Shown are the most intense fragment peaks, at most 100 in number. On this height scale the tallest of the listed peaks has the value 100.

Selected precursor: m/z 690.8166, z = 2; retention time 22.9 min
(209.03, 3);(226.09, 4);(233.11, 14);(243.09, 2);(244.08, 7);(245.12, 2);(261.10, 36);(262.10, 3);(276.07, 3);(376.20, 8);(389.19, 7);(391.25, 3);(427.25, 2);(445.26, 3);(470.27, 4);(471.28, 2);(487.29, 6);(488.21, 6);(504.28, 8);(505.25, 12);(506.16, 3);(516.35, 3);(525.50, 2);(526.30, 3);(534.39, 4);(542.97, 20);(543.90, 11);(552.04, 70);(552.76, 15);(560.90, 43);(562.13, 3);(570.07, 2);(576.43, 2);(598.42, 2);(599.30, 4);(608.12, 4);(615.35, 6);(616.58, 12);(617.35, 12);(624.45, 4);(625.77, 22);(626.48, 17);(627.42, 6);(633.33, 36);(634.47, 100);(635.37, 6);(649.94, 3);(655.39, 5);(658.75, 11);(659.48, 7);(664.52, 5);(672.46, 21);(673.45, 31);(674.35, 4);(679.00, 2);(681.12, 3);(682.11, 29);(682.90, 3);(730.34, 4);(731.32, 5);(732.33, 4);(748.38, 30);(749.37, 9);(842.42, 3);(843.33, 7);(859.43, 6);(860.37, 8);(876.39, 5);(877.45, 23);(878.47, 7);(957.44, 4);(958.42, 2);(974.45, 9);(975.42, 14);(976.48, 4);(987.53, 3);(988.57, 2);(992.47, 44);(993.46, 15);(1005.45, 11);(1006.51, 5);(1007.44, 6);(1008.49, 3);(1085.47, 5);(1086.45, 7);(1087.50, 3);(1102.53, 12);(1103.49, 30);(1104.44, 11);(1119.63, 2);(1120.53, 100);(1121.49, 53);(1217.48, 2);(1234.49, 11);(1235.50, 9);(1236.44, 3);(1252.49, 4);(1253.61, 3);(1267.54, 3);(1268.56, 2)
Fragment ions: 233.11: a2; 261.10: y2 or b2; 376.20: y3; 389.19: b3; 504.28: b4; 505.25: y4; 506.16: y4 13C; 560.90: y9++ or b9++; 633.33: y5; 634.47: y10++; 682.11: prec-H2O++; 748.38: y6 or b6; 860.37: y7-NH3; 876.39: b7; 877.45: y7; 878.47: y7 13C; 974.45: y8-H2O; 975.42: y8-NH3; 976.48: y8-NH3 13C; 987.53: b8-H2O; 992.47: y8; 993.46: y8 13C; 1005.45: b8; 1006.51: b8 13C; 1102.53: b9-H2O or y9-H2O; 1103.49: b9-NH3 or y9-NH3; 1120.53: y9; 1121.49: y9 13C; 1217.48: b10-NH3; 1234.49: b10; 1235.50: b10 13C; 1267.54: y10; 1268.56: y10 13C
Best match: IFQDEDKEDNK
Probability correct: 99%
Modifications: none
Chemical formula: C58H89N15O24
Calculated mass: 1379.6205 Da
Precursor error: -1.3 ppm
Intensity explained: 60%
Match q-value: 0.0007
Measured neutral mass: 1379.619 Da

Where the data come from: Proteins were cut into peptides with trypsin. Spectra were recorded on LTQ Orbitrap Velos using CID fragmentation. Fragment masses are of low resolution, good to about 0.5 m/z.